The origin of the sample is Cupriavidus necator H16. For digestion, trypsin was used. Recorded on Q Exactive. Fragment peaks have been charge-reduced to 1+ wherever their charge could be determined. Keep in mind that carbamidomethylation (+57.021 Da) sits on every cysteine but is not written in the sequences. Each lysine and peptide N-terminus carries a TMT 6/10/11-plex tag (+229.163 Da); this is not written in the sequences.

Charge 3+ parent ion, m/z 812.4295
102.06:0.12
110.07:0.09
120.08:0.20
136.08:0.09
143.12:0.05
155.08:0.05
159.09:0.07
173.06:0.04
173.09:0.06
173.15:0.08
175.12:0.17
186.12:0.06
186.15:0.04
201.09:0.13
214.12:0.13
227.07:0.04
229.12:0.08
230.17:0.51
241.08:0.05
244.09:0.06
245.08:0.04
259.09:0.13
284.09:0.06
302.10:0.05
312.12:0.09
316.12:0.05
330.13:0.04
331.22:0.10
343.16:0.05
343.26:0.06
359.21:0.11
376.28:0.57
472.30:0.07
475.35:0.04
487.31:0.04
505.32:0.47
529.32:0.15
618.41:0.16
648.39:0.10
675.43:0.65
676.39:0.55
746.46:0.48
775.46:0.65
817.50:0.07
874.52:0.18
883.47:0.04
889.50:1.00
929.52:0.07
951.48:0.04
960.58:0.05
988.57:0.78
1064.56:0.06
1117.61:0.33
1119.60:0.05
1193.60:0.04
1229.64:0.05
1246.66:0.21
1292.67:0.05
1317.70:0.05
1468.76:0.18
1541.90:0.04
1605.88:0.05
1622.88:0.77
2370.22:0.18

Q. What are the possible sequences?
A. ELGFVNVEEAEDGAAGLEK (99%)

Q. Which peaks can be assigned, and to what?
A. 102.06 [immonium E], 120.08 [immonium F], 173.06 [int. DG], 173.09 [int. EA-CO], 186.12 [int. VN-CO], 201.09 [int. EA], 214.12 [int. VN], 227.07 [int. ED-H2O], 229.12 [int. VE], 230.17 [whole tag], 241.08 [int. EE-H2O], 244.09 [int. DGA], 245.08 [int. ED], 259.09 [int. EE], 284.09 [int. EDG-H2O], 302.10 [int. EDG], 312.12 [int. EEA-H2O], 316.12 [int. AED], 330.13 [int. EEA], 331.22 [a1], 343.16 [int. NVE], 359.21 [b1], 376.28 [y1], 472.30 [b2], 487.31 [y2-H2O], 505.32 [y2], 529.32 [b3], 618.41 [y3], 648.39 [a4], 675.43 [y4], 676.39 [b4], 746.46 [y5], 775.46 [b5], 817.50 [y6], 874.52 [y7], 889.50 [b6], 960.58 [a7], 988.57 [b7], 1117.61 [b8], 1229.64 [b9-NH3], 1246.66 [b9], 1317.70 [b10]

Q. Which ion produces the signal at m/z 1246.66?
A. The peak at m/z 1246.66 belongs to b9, i.e. the first 9 residues (ELGFVNVEE), charge 1+.

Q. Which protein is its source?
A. Chemotaxis protein CheY (cheY1, Q0K4M9), residues 26 to 44.

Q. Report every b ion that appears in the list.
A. b1, b2, b3, b4, b5, b6, b7, b8, b9 and b10.

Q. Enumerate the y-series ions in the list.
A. y1, y2, y3, y4, y5, y6 and y7.